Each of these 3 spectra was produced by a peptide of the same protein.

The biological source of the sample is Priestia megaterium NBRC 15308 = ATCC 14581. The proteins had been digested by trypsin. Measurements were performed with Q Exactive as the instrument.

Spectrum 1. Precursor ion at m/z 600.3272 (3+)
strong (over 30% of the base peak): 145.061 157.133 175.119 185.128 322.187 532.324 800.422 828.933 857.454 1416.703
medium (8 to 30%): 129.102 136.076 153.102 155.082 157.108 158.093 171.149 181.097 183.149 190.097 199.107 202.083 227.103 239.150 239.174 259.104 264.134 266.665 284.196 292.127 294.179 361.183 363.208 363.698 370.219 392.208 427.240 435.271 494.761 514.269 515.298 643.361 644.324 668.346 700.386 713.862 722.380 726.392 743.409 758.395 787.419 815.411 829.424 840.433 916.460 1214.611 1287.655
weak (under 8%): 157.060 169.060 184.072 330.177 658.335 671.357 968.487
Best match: ALVVTTPEVSAVRDADR (0.99)
Identified fragments: 175.119: y1, 185.128: b2, 1416.703: y13, 157.133: a2, 1214.611: y11, 361.183: y3, 158.093: y1-NH3, 181.097: y3 2+, 284.196: b3, 758.395: y14 2+, 494.761: y9 2+, 157.108: y1-H2O, 658.335: y12 2+

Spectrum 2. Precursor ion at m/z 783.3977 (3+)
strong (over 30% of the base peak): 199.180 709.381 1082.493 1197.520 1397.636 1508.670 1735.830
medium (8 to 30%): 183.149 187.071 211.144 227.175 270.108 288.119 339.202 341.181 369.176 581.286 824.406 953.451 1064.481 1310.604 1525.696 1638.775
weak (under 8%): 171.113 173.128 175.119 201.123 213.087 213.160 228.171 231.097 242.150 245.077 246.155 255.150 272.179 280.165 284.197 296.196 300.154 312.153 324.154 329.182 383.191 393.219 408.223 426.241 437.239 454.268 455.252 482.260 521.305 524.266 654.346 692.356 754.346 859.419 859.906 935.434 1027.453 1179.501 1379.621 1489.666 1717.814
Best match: ILGETVPLQSLDEEDKGMFAR (0.99)
Identified fragments: 1735.830: y15, 709.381: y6, 199.180: a2, 1397.636: y12, 1508.670: y13-NH3, 1197.520: y10, 1082.493: y9, 270.108: int(GET-H2O), 339.202: int(PLQ), 581.286: y5, 183.149: int(PL-CO), 288.119: int(GET), 227.175: b2, 824.406: y7, 1310.604: y11, 953.451: y8, 211.144: int(PL), 1638.775: y14, 1525.696: y13, 1064.481: y9-H2O, 187.071: int(GE), 175.119: y1, 654.346: int(PLQSLD), 284.197: b3, 300.154: int(LGE), 173.128: int(TV-CO), 213.087: int(ET-H2O), 754.346: y13-H2O 2+, 1179.501: y10-H2O, 1379.621: y12-H2O, 859.419: y15-H2O 2+, 524.266: y4, 171.113: int(LG), 201.123: int(TV), 246.155: y2, 859.906: y15-NH3 2+, 1717.814: y15-H2O, 329.182: int(LQS), 242.150: int(LQ), 692.356: y6-NH3, 245.077: int(DE), 935.434: y8-H2O, 231.097: int(ET)

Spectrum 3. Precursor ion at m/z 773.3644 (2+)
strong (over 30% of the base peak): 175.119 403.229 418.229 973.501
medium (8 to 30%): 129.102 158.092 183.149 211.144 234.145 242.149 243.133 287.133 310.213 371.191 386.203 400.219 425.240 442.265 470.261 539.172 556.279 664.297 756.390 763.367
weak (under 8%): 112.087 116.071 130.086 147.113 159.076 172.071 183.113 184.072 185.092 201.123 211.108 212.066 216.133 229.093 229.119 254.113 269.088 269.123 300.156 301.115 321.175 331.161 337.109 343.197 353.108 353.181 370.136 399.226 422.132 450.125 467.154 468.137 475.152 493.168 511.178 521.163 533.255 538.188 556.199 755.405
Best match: ASNNGEPIVMDPSSK (0.99)
Identified fragments: 418.229: y4, 973.501: y9, 400.219: y4-H2O, 556.279: int(PIVMD), 763.367: y7, 234.145: y2, 129.102: y1-H2O, 310.213: int(PIV), 664.297: y6, 321.175: y3, 216.133: y2-H2O, 533.255: y5, 370.136: b4-NH3, 301.115: int(NGE), 147.113: y1, 159.076: b2, 130.086: y1-NH3, 556.199: b6-NH3

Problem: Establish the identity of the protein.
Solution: Septum site-determining protein MinD (minD, A0A0B6A7D0).

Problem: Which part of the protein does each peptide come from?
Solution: ALVVTTPEVSAVRDADR (138-154), ASNNGEPIVMDPSSK (211-225), ILGETVPLQSLDEEDKGMFAR (237-257).

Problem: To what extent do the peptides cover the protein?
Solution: 53 of 266 residues; coverage 20%.